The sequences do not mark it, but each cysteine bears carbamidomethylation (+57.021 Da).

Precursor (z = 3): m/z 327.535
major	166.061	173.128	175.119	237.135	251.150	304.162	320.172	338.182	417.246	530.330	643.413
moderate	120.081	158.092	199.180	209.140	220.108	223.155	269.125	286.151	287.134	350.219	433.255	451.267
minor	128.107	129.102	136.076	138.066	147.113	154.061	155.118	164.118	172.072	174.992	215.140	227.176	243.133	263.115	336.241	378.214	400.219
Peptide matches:
- TVHLIIER	firm
Explained intensity: 82% | Cleavages seen: 5 of 7 | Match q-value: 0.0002 | Residues the ladder does not order: T1-H3
Annotation:
158.092: y1-NH3
173.128: a2
175.119: y1
199.180: internal-LI-CO
209.140: internal-VH-CO
215.140: internal-IE-CO
223.155: internal-HL-CO
227.176: internal-LI
237.135: internal-VH
243.133: internal-IE
251.150: internal-HL
286.151: y2-H2O
287.134: y2-NH3
304.162: y2
320.172: b3-H2O
338.182: b3
350.219: internal-VHL
400.219: y3-NH3
417.246: y3
433.255: b4-H2O
451.267: b4
530.330: y4
643.413: y5

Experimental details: Enzyme: trypsin. The fragmentation method was HCD, and the measurements were made on Q Exactive HF.